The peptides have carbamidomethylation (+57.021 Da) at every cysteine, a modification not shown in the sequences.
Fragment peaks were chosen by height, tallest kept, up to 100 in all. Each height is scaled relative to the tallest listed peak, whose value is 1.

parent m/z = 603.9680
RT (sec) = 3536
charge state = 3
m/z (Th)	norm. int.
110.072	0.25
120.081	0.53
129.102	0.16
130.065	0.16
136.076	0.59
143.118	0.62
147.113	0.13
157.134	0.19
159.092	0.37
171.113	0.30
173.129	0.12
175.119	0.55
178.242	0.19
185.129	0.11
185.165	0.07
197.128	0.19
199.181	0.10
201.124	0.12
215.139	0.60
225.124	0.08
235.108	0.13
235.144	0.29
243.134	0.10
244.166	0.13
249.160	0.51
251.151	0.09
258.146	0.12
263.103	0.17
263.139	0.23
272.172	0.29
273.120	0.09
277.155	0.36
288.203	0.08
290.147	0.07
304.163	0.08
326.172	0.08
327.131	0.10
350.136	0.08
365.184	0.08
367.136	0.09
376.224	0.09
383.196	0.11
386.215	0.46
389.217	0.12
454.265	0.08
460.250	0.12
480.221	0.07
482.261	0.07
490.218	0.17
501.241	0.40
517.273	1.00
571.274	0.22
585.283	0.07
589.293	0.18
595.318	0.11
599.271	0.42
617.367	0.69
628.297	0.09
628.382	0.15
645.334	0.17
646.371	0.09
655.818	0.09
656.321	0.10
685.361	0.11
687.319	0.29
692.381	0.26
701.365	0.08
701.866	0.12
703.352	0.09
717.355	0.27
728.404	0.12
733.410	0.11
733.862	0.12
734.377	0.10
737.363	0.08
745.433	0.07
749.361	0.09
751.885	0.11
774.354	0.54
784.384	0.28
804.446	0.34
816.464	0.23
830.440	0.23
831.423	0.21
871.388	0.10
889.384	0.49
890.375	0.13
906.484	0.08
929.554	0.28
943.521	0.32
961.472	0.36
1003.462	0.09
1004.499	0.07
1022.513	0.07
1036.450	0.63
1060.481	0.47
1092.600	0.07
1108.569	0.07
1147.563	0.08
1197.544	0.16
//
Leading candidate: ELTGVIHGGDWQGAVDR (confidence 0.99)
Modified residues: none
Molecular formula: C78H120N24O26
Calculated monoisotopic mass: 1808.8806 Da
Error: +0.9 ppm
Intensity explained: 31%
Precursor neutral mass: 1808.882 Da
Order not fixed by the main ion series: E1-L2, G4-V5, G9-D10
Labelled peaks:
175.12  y1
290.15  y2
389.22  y3
460.25  y4
517.27  y5
645.33  y6
831.42  y7
1003.46  y9
1060.48  y10
1197.54  y11
599.27  y11(2+)
655.82  y12(2+)
733.86  y14(2+)
784.38  y15(2+)
243.13  b2
273.12  y2-NH3
628.30  y6-NH3
225.12  b2-H2O
326.17  b3-H2O
383.20  b4-H2O
482.26  b5-H2O
961.47  b10-H2O
1147.56  b11-H2O
751.89  b15-H2O(2+)
215.14  a2
258.15  int(TGV)
367.14  int(HGGD)
110.07  Imm-H
159.09  Imm-W
656.32  y12(2+) isotope

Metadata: The sample under study is from Moorella thermoacetica ATCC 39073. The sample: strain: ATCC 39073. Proteins were digested with trypsin. Acquired on Orbitrap Fusion Lumos with HCD.